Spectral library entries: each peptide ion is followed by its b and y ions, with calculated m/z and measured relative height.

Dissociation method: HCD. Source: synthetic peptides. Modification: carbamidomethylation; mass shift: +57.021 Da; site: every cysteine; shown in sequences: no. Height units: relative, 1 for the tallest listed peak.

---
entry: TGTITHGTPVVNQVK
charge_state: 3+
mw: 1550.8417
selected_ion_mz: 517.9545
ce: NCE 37
masses: [147.11, 159.08, 246.18, 260.12, 306.16, 373.21, 374.24, 385.20, 392.24, 433.72, 474.26, 488.28, 539.80, 587.35, 590.33, 611.31, 646.87, 668.34, 686.42, 697.39, 725.90, 769.38, 783.47, 884.52, 941.54, 965.51, 1064.57, 1078.60, 1178.62, 1179.65]
heights: [0.28, 0.56, 0.29, 0.13, 0.01, 0.04, 0.12, 0.02, 0.29, 0.02, 0.08, 0.59, 0.23, 1.00, 0.09, 0.13, 0.03, 0.23, 0.33, 0.06, 0.07, 0.16, 0.76, 0.10, 0.35, 0.06, 0.01, 0.11, 0.01, 0.06]
ion: ["y1", "b2", "y2", "b3", "b6++", "b4", "y3", "b8++", "y7++", "b9++", "b5", "y4", "y10++", "y5", "y11++", "b6", "y12++", "b7", "y6", "y13++", "y14++", "b8", "y7", "y8", "y9", "b10", "b11", "y10", "b12", "y11"]

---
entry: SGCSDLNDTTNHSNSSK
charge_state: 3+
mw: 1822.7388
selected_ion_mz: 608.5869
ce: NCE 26
masses: [145.06, 147.11, 234.14, 305.09, 321.18, 330.16, 387.18, 435.22, 437.70, 488.23, 507.15, 522.25, 545.74, 602.76]
heights: [1.00, 0.48, 0.44, 0.78, 0.38, 0.10, 0.10, 0.29, 0.13, 0.37, 0.08, 0.87, 0.36, 0.72]
ion: ["b2", "y1", "y2", "b3", "y3", "y6++", "y7++", "y4", "y8++", "y9++", "b5", "y5", "y10++", "y11++"]

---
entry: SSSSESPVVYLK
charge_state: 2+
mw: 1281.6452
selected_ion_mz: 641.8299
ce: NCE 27
masses: [147.11, 175.07, 260.20, 262.10, 349.14, 359.73, 403.24, 423.26, 467.77, 478.18, 511.28, 522.33, 554.80, 565.21, 598.31, 621.40, 718.45, 761.33, 805.48, 860.40, 934.52, 1021.56, 1023.46, 1108.59, 1136.55, 1195.62]
heights: [0.19, 0.63, 0.23, 0.06, 0.05, 0.06, 0.03, 0.54, 0.02, 0.08, 0.03, 0.18, 0.09, 0.05, 0.02, 0.04, 0.80, 0.03, 1.00, 0.05, 0.44, 0.45, 0.02, 0.49, 0.01, 0.01]
ion: ["y1", "b2", "y2", "b3", "b4", "y6++", "y7++", "y3", "y8++", "b5", "y9++", "y4", "y10++", "b6", "y11++", "y5", "y6", "b8", "y7", "b9", "y8", "y9", "b10", "y10", "b11", "y11"]